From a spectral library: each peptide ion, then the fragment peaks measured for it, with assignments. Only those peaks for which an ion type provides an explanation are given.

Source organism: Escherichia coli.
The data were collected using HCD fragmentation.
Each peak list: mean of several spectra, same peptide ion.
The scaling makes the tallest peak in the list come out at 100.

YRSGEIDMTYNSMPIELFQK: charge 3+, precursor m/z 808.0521
183.149 / 29 (internal PI-CO), 202.083 / 11 (internal NS), 211.144 / 25 (internal PI), 257.161 / 7 (y2-H2O), 258.145 / 13 (y2-NH3)
275.172 / 7 (y2), 278.114 / 12 (internal YN), 340.186 / 34 (internal PIE), 422.242 / 28 (y3), 437.756 / 17 (y7^2)
453.272 / 21 (internal PIEL), 535.325 / 20 (y4), 593.264 / 19 (b5), 600.347 / 11 (internal PIELF), 664.368 / 23 (y5)
706.357 / 13 (b6), 709.299 / 9 (b12^2), 728.407 / 10 (internal PIELFQ), 777.456 / 12 (y6), 821.378 / 77 (b7)
874.504 / 100 (y7), 952.419 / 26 (b8), 987.524 / 7 (y8-H2O), 1005.555 / 12 (y8), 1035.466 / 32 (b9-H2O)
1092.570 / 14 (y9), 1188.538 / 9 (a10), 1189.552 / 9 (a10 M+1), 1206.599 / 10 (y10), 1207.619 / 8 (y10 M+1)
1216.545 / 13 (b10), 1399.609 / 8 (b12-H2O), 1417.607 / 8 (b12)
Match probability: 0.99

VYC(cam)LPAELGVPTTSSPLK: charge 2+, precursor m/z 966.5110
102.055 / 4 (E immonium), 129.102 / 16 (y1-H2O), 130.087 / 8 (y1-NH3), 133.043 / 72 (C(cam) immonium), 136.076 / 35 (Y immonium)
141.102 / 10 (internal PA-CO), 147.113 / 17 (y1), 169.097 / 19 (internal PA), 169.133 / 6 (internal VP-CO), 171.113 / 5 (internal LG)
181.097 / 9 (internal PT-H2O), 185.092 / 4 (internal SP), 197.129 / 8 (internal VP), 199.108 / 7 (internal PT), 235.144 / 48 (a2)
246.127 / 29 (internal C(cam)L-CO), 263.139 / 46 (b2), 274.122 / 11 (internal C(cam)L), 298.140 / 42 (internal PAE), 324.101 / 12 (internal YC(cam))
339.239 / 4 (y3-H2O), 357.250 / 35 (y3), 387.189 / 4 (internal PTTS), 395.175 / 11 (a3), 423.170 / 72 (b3)
444.282 / 15 (y4), 468.246 / 23 (internal PAELG), 531.315 / 10 (y5), 632.362 / 10 (y6), 812.453 / 9 (y8-H2O)
830.462 / 100 (y8), 929.534 / 7 (y9), 986.553 / 24 (y10), 1099.640 / 12 (y11), 1228.684 / 7 (y12)
1299.725 / 6 (y13), 1396.771 / 36 (y14)
Match probability: 0.99

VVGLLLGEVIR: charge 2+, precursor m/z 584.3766
84.046 / 7 (E-H2O immonium), 86.098 / 100 (L/I immonium), 102.056 / 6 (E immonium), 171.150 / 77 (a2), 175.120 / 22 (y1)
199.146 / 34 (b2), 256.167 / 35 (b3), 270.183 / 11 (internal VGL), 341.257 / 13 (a4), 369.251 / 8 (b4)
383.268 / 11 (internal VGLL), 387.274 / 6 (y3), 573.339 / 45 (y5), 686.424 / 46 (y6), 799.509 / 44 (y7)
912.594 / 6 (y8), 969.615 / 71 (y9)
Match probability: 0.99